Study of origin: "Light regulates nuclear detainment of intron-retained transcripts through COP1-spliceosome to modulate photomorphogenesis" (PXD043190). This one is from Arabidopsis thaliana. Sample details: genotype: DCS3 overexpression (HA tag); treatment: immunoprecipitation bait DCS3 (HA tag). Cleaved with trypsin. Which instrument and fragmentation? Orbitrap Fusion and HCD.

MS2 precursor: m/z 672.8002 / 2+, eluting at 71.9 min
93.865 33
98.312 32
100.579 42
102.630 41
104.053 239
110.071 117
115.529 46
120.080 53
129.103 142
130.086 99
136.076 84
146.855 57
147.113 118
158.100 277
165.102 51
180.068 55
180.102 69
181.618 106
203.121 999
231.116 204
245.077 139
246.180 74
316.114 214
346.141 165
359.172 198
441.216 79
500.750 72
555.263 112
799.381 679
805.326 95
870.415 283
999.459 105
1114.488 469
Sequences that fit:
#1 MVDEAPFNMYK [confident]
Chemical formula: C60H89N13O18S2 | Calculated monoisotopic mass: 1343.5890 Da | Mass error: -2.3 ppm | Explained intensity: 79% | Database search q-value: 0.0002
Fragment annotation: 104.053 is immonium M, 120.080 is immonium F, 129.103 is y1-H2O, 130.086 is y1-NH3, 136.076 is immonium Y, 147.113 is y1, 203.121 is a2, 231.116 is b2, 245.077 is int(DE), 316.114 is int(DEA), 346.141 is b3, 359.172 is int(PFN), 441.216 is y3, 555.263 is y4, 799.381 is y6, 870.415 is y7, 999.459 is y8, 1114.488 is y9